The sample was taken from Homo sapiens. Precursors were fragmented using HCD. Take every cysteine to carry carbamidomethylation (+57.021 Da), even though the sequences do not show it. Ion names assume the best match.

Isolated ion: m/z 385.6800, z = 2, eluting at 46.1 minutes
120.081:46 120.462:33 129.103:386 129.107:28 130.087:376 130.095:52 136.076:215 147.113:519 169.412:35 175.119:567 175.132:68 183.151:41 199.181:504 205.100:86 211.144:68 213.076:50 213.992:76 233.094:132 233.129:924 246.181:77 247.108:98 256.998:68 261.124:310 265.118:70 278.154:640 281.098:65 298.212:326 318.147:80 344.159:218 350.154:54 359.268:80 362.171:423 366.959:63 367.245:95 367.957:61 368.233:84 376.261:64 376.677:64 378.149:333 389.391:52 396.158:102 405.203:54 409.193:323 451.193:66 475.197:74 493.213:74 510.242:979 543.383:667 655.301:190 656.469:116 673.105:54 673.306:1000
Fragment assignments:
147.113 → y1
278.154 → y2
409.193 → y3
510.242 → y4
673.306 → y5
261.124 → b2
362.171 → b3
493.213 → b4
129.103 → y1-H2O
130.087 → y1-NH3
655.301 → y5-H2O
344.159 → b3-H2O
475.197 → b4-H2O
233.129 → a2
376.677 → precursor-H2O(2+)
205.100 → int(TM-CO)
233.094 → int(TM)
247.108 → int(YT-H2O)
265.118 → int(YT)
378.149 → int(YTM-H2O)
396.158 → int(YTM)
136.076 → Imm-Y
Best candidate: PYTMMK
Match confidence: 0.90
Elemental formula: C34H55N7O9S2; Theoretical neutral mass: 769.3503 Da; Error: -6.3 ppm; Share of listed intensity explained: 67%; From protein: Solute carrier family 25 member 3 (SLC25A3, Q00325); Protein positions: 229-234; Neutral mass: 769.345 Da